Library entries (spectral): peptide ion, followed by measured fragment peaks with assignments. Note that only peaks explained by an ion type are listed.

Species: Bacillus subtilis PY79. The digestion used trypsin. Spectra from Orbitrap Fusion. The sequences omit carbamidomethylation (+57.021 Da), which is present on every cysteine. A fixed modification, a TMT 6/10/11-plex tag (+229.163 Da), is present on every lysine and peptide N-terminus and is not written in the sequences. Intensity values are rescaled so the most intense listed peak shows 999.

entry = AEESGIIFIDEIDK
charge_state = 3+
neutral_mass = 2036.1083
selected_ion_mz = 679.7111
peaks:
120.081; I=290 = immonium F
201.124; I=36 = internal-ID-CO
229.119; I=43 = internal-ID
230.171; I=226 = cleaved tag
233.165; I=104 = internal-IF-CO
245.078; I=55 = internal-DE
261.161; I=46 = internal-IF
301.208; I=26 = b1
358.162; I=20 = internal-IDE
376.188; I=47 = internal-FID
376.277; I=424 = y1
430.251; I=42 = b2
491.304; I=410 = y2
559.294; I=63 = b3
604.389; I=203 = y3
628.317; I=25 = b4-H2O
646.327; I=72 = b4
675.353; I=31 = a5
685.337; I=55 = b5-H2O
703.348; I=682 = b5
715.422; I=44 = y4-H2O
733.432; I=125 = y4
788.432; I=334 = a6
816.433; I=999 = b6
830.450; I=19 = y5-H2O
848.458; I=297 = y5
929.517; I=548 = b7
961.543; I=81 = y6
1048.588; I=28 = a8
1076.585; I=132 = b8
1108.611; I=41 = y7
ID confidence: very high

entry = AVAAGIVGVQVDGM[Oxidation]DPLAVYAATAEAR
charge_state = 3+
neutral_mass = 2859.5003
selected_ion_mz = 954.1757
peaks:
101.071; I=63 = immonium Q
136.076; I=201 = immonium Y
173.092; I=36 = internal-AT
175.119; I=142 = y1
183.150; I=87 = internal-PL-CO
211.145; I=85 = internal-PL
229.129; I=41 = y2-NH3
230.171; I=215 = cleaved tag
246.157; I=159 = y2
282.182; I=101 = internal-PLA
285.156; I=54 = internal-GVQ
301.208; I=128 = b1
313.187; I=50 = internal-AAGI
320.092; I=63 = internal-DGM[Oxidation]
372.282; I=50 = a2
375.200; I=35 = y3
400.277; I=166 = b2
435.119; I=45 = internal-DGM[Oxidation]D
446.238; I=53 = y4
471.314; I=217 = b3
542.352; I=229 = b4
547.286; I=81 = y5
599.374; I=975 = b5
618.322; I=87 = y6
684.463; I=225 = a6
689.360; I=156 = y7
712.458; I=999 = b6
811.527; I=457 = b7
852.424; I=365 = y8
868.548; I=696 = b8
939.620; I=53 = a9
951.492; I=220 = y9
967.617; I=238 = b9
1022.531; I=271 = y10
1095.674; I=88 = b10
1135.612; I=66 = y11
1232.667; I=610 = y12
1347.691; I=61 = y13
1487.752; I=40 = y15-CH4SO
1488.755; I=42 = y15-CH4SO 13C
ID confidence: very high